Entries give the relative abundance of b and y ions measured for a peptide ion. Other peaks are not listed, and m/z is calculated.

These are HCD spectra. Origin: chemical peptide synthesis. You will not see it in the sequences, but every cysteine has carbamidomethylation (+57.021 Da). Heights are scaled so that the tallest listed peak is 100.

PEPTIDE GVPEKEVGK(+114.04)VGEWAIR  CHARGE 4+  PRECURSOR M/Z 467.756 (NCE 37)
157.097 22 b2
175.119 47 y1
254.150 2 b3
288.203 25 y2
359.240 54 y3
383.193 2 b4
410.231 3 y10(3+)
545.319 57 y4
640.330 9 b6
674.362 19 y5
731.383 100 y6
743.412 3 y12(2+)
830.452 50 y7
1129.611 8 y9
1228.680 4 y10

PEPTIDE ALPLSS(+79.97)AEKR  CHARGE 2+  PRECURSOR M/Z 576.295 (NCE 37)
175.119 100 y1
185.128 14 b2
282.181 7 b3
303.214 40 y2
432.257 4 y3
484.234 48 y8(2+)
503.294 14 y4
757.324 12 y6
967.461 10 y8

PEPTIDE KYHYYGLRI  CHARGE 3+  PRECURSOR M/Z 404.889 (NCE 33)
132.102 2 y1
215.116 3 b3(2+)
288.203 11 y2
292.166 4 b2
311.190 2 y5(2+)
401.287 9 y3
429.224 22 b3
458.309 100 y4
461.251 19 y7(2+)
542.782 5 y8(2+)
592.288 4 b4
621.372 52 y5
784.435 30 y6

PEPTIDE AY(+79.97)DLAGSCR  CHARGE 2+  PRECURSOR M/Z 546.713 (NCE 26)
175.119 4 y1
315.074 33 b2
335.150 6 y2
422.182 9 y3
430.101 98 b3
479.203 96 y4
543.185 28 b4
550.240 100 y5
614.222 13 b5
663.324 28 y6
671.244 1 b6
778.351 46 y7
1021.381 7 y8

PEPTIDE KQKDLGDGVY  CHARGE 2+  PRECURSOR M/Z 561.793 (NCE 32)
182.081 100 y1
257.161 7 b2
281.150 13 y2
335.698 3 b6(2+)
338.171 2 y3
385.256 6 b3
393.211 14 b7(2+)
421.722 25 b8(2+)
471.256 37 b9(2+)
500.283 13 b4
613.367 12 b5
623.304 2 y6
670.388 16 b6
785.415 22 b7
842.437 49 b8
866.425 7 y8
941.505 42 b9
994.484 4 y9

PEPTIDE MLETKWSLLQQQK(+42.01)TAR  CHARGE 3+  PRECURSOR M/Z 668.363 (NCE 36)
175.119 26 y1
245.132 32 b2
246.156 16 y2
347.204 35 y3
374.174 8 b3
475.222 7 b4
517.309 51 y4
603.317 3 b5
645.368 66 y5
764.933 3 y12(2+)
773.426 100 y6
789.396 8 b6
876.428 14 b7
901.485 79 y7
989.512 13 b8
1014.569 35 y8
1102.597 7 b9
1127.653 13 y9
1214.685 33 y10
1400.765 23 y11

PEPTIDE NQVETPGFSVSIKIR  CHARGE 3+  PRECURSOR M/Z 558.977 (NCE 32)
175.119 6 y1
243.109 35 b2
288.203 4 y2
308.711 3 y5(2+)
342.177 8 b3
358.245 1 y6(2+)
401.761 4 y7(2+)
416.298 6 y3
471.220 2 b4
475.295 5 y8(2+)
503.806 6 y9(2+)
529.382 5 y4
552.332 100 y10(2+)
602.856 26 y11(2+)
616.414 25 y5
667.377 6 y12(2+)
715.482 9 y6
716.912 6 y13(2+)
726.342 1 b7
802.515 20 y7
949.583 6 y8
1006.604 11 y9
1103.657 20 y10
1204.705 2 y11

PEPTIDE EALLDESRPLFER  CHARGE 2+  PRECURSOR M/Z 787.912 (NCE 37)
175.119 100 y1
201.087 98 b2
304.162 9 y2
314.171 37 b3
409.238 9 y6(2+)
451.230 9 y3
452.754 63 y7(2+)
517.275 98 y8(2+)
542.282 2 b5
564.314 4 y4
574.788 11 y9(2+)
631.330 9 y10(2+)
661.367 87 y5
687.872 11 y11(2+)
723.391 33 y12(2+)
904.500 2 y7
914.458 13 b8
1033.542 2 y8
1124.595 4 b10
1148.569 2 y9
1271.663 4 b11
1400.706 17 b12